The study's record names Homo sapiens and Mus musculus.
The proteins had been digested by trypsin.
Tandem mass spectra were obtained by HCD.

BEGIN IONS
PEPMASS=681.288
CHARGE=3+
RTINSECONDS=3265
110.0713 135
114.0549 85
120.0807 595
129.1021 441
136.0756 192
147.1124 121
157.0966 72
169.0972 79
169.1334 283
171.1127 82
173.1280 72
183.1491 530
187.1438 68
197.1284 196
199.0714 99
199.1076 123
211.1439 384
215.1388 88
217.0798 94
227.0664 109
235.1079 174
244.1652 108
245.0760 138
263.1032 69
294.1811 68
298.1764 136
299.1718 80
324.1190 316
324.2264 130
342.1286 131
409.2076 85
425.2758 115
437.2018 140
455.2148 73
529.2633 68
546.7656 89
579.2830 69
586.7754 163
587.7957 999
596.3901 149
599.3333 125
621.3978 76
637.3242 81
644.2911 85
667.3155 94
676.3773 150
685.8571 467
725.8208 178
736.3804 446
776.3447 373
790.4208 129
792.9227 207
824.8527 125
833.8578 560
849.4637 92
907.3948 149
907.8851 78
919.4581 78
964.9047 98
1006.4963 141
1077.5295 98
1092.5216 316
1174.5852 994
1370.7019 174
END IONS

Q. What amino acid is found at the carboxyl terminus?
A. R, that is, arginine.

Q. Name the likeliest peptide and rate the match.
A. {"(+42.01)-ADFDTYDDRAYSSFGGGR": 0.99}

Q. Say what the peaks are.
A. 114.0549 -> b(1), 120.0807 -> immonium F, 136.0756 -> immonium Y, 529.2633 -> y(10) 2+, 586.7754 -> y(11) 2+, 644.2911 -> y(12) 2+, 667.3155 -> y(7), 725.8208 -> y(13) 2+, 776.3447 -> y(14) 2+, 824.8527 -> y(15)-H2O 2+, 833.8578 -> y(15) 2+, 907.3948 -> y(16) 2+, 964.9047 -> y(17) 2+
Another precursor seems to contribute: EDPLLTPVPASENPFREK [z=3] - 147.1124 -> y(1), 245.0760 -> b(2), 342.1286 -> b(3), 455.2148 -> b(4), 676.3773 -> y(5), 790.4208 -> y(6), 919.4581 -> y(7), 1006.4963 -> y(8), 1077.5295 -> y(9), 1174.5852 -> y(10), 1370.7019 -> y(12)